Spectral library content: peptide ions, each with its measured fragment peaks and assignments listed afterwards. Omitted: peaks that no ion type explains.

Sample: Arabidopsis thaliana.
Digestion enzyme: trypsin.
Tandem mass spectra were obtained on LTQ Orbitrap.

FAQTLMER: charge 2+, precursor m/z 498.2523
120.08 100 imm(F)
175.12 35 y1
191.12 55 a2
219.11 21 b2
380.19 46 y6-18^2+
435.20 18 y3
548.29 31 y4
649.33 73 y5
760.36 22 y6-17
777.39 74 y6
848.43 44 y7
Match probability: 99%